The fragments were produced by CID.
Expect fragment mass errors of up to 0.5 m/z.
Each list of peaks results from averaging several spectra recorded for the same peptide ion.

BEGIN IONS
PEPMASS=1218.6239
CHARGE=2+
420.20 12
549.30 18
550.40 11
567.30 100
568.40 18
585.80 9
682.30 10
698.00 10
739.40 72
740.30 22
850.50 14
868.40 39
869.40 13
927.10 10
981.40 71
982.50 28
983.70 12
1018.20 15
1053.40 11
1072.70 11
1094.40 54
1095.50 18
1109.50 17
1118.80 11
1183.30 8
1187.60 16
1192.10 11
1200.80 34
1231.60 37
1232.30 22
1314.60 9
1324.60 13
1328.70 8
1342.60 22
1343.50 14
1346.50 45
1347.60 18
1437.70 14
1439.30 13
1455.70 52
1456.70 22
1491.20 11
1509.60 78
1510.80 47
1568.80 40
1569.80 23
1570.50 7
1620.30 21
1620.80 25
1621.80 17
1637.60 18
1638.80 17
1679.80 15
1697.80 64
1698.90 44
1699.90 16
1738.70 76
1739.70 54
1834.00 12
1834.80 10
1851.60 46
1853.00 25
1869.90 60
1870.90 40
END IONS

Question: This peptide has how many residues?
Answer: 22 amino acid residues.

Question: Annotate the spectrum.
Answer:
* 420.20 = y4
* 567.30 = y5
* 682.30 = y6
* 739.40 = y7
* 868.40 = y8
* 981.40 = y9
* 1094.40 = y10
* 1231.60 = y11
* 1346.50 = y12
* 1509.60 = y13
* 1637.60 = y14
* 1738.70 = y15
* 1851.60 = y16
* 1118.80 = y20^2
* 1342.60 = b12
* 1455.70 = b13
* 1568.80 = b14
* 1697.80 = b15
* 1869.90 = b17
* 549.30 = y5-H2O
* 1072.70 = b10-H2O
* 1187.60 = b11-H2O
* 1324.60 = b12-H2O
* 1437.70 = b13-H2O
* 1679.80 = b15-H2O
* 1853.00 = b17-NH3
* 1314.60 = a12
* 568.40 = y5+i
* 740.30 = y7+i
* 869.40 = y8+i
* 982.50 = y9+i
* 1095.50 = y10+i
* 1343.50 = b12+i
* 1347.60 = y12+i
* 1456.70 = b13+i
* 1569.80 = b14+i
* 1698.90 = b15+i
* 1739.70 = y15+i
* 1870.90 = b17+i

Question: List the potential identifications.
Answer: SLIASLLTQYDHLLEGDFSSAR
Estimated confidence: 0.99
Other candidates: nothing close

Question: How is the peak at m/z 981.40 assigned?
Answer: At m/z 981.40 the ion is y9, which denotes the last 9 residues (LEGDFSSAR), charge 1+.

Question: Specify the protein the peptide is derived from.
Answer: Probable ADP-ribosylation factor-binding protein C25H2.16c (SPBC25H2.16c, P87157), residues 291 to 312.

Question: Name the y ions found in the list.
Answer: y4, y5, y6, y7, y8, y9, y10, y11, y12, y13, y14, y15, y16 and y20.

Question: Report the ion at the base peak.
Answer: It is y5 at m/z 567.30: the last 5 residues (FSSAR), charge 1+.